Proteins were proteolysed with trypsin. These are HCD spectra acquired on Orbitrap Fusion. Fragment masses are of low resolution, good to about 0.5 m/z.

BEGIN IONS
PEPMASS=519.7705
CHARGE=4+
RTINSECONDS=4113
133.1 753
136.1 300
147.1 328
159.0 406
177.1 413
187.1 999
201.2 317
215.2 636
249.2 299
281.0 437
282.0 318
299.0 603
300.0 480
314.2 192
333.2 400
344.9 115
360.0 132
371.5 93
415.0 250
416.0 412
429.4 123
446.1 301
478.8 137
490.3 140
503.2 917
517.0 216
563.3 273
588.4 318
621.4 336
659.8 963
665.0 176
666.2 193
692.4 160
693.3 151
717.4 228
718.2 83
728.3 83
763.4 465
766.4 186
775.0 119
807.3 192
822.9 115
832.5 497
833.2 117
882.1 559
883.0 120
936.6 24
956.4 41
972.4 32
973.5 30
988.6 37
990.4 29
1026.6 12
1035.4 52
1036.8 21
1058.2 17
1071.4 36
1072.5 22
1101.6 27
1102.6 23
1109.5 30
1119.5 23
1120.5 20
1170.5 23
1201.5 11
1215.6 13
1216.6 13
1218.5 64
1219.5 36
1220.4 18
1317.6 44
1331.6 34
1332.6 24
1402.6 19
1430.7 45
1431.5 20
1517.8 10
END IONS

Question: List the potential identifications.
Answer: VDVVDDKRNPMDFVLWK - 99%

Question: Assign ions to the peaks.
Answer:
- 147.1: y1
- 159.0: immonium W
- 187.1: a2
- 215.2: b2
- 314.2: b3
- 333.2: y2
- 429.4: y3-NH3
- 446.1: y3
- 478.8: y11^3
- 517.0: y12^3
- 588.4: y14^3
- 621.4: y15^3
- 659.8: y16^3
- 692.4: y5
- 717.4: y11^2
- 775.0: y12^2
- 807.3: y6
- 832.5: y13^2
- 882.1: y14^2
- 956.4: b16-H2O^2
- 1035.4: y8

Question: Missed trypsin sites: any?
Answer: missed=2; after K7 and R8.

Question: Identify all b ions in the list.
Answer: b2 and b3.